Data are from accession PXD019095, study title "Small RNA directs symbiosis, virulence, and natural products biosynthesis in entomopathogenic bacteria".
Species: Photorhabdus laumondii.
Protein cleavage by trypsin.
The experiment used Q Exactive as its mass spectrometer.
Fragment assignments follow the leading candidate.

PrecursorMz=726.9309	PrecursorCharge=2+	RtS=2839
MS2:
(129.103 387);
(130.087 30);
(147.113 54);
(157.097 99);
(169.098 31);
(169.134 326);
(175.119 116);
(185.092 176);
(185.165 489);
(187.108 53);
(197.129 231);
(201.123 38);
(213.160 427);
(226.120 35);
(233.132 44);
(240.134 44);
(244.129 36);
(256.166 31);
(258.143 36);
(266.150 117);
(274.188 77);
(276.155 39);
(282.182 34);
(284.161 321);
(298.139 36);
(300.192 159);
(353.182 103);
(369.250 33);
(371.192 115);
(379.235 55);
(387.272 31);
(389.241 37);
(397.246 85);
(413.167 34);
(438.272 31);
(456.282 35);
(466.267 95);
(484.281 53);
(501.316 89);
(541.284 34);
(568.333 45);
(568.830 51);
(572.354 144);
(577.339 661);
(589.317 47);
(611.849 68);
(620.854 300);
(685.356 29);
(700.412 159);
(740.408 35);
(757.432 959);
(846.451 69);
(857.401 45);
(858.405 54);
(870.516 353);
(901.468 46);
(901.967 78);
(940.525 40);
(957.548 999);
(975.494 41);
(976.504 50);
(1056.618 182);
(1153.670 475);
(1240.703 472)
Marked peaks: y1 +R = 175.119, y2 +V = 274.188, y3 +I = 387.272, y4 +N = 501.316, y5 +A = 572.354, y6 +Q = 700.412, y7 +G = 757.432, y8 +L = 870.516, y9 +S = 957.548, y10 +V = 1056.618, y11 +P = 1153.670, y11++ = 577.339, y12 +S = 1240.703, y12++ = 620.854, b2 +LV = 213.160, b3 +S = 300.192, b4 +P = 397.246, y7-NH3 = 740.408, y9-NH3 = 940.525, y11-H2O++ = 568.333, y11-NH3++ = 568.830, y12-H2O++ = 611.849, b3-H2O = 282.182, b4-H2O = 379.235, a2 = 185.165, a4 = 369.250, internal-SP-CO = 157.097, internal-VS-H2O = 169.098, internal-PV-CO = 169.134, internal-SP = 185.092, internal-VS = 187.108, internal-PV = 197.129, internal-SL = 201.123, internal-SLG-H2O = 240.134, internal-SLG = 258.143, internal-VSP-H2O = 266.150, internal-VSP = 284.161, internal-SPVS = 371.192
Likeliest peptide: LVSPVSLGQANIVR - near certain
Modified residues: none
Elemental formula: C64H113N19O19
Cleavages seen: 12 of 13
Organism: Photorhabdus laumondii
Residues whose order the peaks leave open: L1-V2